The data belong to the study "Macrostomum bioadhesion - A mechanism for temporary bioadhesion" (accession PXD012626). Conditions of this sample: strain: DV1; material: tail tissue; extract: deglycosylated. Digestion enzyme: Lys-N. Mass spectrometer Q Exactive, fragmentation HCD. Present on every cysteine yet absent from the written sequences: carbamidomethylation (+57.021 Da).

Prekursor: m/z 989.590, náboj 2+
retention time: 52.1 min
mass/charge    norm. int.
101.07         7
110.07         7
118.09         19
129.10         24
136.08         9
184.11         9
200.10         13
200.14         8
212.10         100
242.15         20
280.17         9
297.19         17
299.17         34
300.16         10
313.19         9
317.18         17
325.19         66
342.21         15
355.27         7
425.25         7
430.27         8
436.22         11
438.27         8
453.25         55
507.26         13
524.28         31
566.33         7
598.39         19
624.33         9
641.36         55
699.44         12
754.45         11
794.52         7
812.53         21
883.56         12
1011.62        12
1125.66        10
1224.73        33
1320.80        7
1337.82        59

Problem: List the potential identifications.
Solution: {"KLLSGVTIAQGGVLPNIQAV": 0.99}

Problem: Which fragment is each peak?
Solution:
101.07  imm. Q
118.09  y1
184.11  internal PN-CO
200.10  internal AQ
212.10  internal PN
242.15  internal IQ
299.17  y3-H2O
300.16  y3-NH3
313.19  internal IAQ
317.18  y3
325.19  internal LPN
355.27  b3
430.27  y4
438.27  internal LPNI
453.25  internal PNIQ
524.28  internal PNIQA
598.39  b6
624.33  y6-NH3
641.36  y6
699.44  b7
754.45  y7
794.52  b8-H2O
812.53  b8
883.56  b9
1011.62  b10
1125.66  b12
1224.73  b13
1320.80  b14-NH3
1337.82  b14

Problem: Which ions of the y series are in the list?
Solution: y1, y3, y4, y6 and y7.